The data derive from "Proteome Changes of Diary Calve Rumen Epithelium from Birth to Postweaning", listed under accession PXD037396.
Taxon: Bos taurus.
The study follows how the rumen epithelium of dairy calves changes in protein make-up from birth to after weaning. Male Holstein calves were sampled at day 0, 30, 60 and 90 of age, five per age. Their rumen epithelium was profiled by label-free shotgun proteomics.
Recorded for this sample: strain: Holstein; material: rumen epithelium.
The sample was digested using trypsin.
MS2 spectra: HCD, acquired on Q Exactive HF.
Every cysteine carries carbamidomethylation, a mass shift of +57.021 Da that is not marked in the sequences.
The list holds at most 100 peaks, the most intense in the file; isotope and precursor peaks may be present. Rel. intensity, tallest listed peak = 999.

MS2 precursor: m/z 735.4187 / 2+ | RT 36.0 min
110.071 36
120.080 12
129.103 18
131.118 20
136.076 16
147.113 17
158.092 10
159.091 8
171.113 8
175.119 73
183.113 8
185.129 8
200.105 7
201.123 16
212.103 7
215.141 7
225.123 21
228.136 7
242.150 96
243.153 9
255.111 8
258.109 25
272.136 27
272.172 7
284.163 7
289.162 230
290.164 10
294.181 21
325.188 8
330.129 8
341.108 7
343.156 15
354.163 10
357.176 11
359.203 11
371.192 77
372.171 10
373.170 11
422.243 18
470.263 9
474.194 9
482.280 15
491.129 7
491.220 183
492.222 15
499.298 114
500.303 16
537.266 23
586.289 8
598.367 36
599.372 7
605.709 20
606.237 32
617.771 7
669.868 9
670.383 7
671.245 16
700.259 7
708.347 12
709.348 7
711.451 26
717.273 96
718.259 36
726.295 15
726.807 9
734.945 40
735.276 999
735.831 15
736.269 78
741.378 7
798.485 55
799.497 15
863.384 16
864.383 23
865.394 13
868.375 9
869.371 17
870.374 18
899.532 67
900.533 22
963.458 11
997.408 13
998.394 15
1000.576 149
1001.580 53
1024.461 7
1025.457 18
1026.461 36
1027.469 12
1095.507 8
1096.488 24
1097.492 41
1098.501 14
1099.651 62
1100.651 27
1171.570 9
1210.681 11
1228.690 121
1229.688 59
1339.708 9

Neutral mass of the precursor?
A neutral mass of 1468.823 Da follows from (m/z − 1.00728) × 2.

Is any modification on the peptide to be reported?
No reportable modification.

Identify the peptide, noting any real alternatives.
IQEVTTSLVPGAVR - 99%

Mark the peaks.
1000.58 = y10, 1228.69 = y12, 499.30 = y5, 242.15 = b2, 371.19 = b3, 175.12 = y1, 899.53 = y9, 1099.65 = y11, 1229.69 = y12 isotope, 798.49 = y8, 1001.58 = y10 isotope, 598.37 = y6, 1100.65 = y11 isotope, 711.45 = y7, 258.11 = internal QE, 900.53 = y9 isotope, 225.12 = b2-17, 201.12 = internal VT, 500.30 = y5 isotope, 357.18 = internal QEV, 1210.68 = y12-18, 354.16 = b3-17, 158.09 = y1-17, 243.15 = b2 isotope, 470.26 = b4, 669.87 = y13-18^2, 183.11 = internal VT-18, 325.19 = internal VPGA, 171.11 = internal AV, 228.14 = internal GAV, 741.38 = b7-18, 599.37 = y6 isotope

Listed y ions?
y1, y5, y6, y7, y8, y9, y10, y11 and y12.